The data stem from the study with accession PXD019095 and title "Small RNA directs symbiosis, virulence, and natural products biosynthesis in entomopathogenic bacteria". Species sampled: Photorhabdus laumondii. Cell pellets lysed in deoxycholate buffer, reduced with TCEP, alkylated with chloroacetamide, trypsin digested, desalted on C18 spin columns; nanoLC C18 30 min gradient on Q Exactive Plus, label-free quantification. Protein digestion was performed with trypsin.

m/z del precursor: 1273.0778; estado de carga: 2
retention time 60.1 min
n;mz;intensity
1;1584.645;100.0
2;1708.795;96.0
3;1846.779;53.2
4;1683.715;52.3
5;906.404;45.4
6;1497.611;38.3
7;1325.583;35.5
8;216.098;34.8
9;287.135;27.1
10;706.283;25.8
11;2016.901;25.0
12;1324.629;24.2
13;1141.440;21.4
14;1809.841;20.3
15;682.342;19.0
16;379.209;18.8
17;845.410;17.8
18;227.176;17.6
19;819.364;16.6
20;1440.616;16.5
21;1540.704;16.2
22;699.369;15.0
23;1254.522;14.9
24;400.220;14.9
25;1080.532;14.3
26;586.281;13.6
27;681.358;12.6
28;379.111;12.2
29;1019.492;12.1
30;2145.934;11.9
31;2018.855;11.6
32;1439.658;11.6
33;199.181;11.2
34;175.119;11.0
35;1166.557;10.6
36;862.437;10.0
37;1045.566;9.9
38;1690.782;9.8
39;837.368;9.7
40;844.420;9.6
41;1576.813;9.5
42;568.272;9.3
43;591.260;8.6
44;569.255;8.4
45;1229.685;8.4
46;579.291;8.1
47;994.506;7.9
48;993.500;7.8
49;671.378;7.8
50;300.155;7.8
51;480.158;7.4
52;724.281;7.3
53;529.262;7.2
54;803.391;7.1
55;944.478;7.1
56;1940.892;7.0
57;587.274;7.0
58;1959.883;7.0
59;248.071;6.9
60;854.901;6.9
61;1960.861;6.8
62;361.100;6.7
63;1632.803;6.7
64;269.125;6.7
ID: LIMSC[Carbamidomethyl]MTPATDGTFISIDDEEAK, probability 99%
Chemical formula: C107H173N25O40S3; Theoretical neutral mass: 2544.1434 Da; Intensity explained: 32%; Protein: NADH-quinone oxidoreductase (nuoG, A0A6L9JWE0); Organism: Photorhabdus laumondii; Neutral mass: 2544.141 Da; Order not fixed by the main ion series: M3-C5, P8-A9, G12-T13, S16-I17, D19-K23
Annotation: 199.18 = a2, 227.18 = b2, 361.10 = internal MSC[Carbamidomethyl]-H2O, 379.11 = internal MSC[Carbamidomethyl], 480.16 = internal SC[Carbamidomethyl]MT, 587.27 = b5-H2O, 591.26 = y5, 706.28 = y6, 837.37 = b7, 854.90 = y16 2+, 906.40 = y8, 1019.49 = y9, 1166.56 = y10, 1324.63 = y12, 1439.66 = y13, 1540.70 = y14, 1690.78 = y16-H2O, 1708.80 = y16, 1809.84 = y17, 1940.89 = y18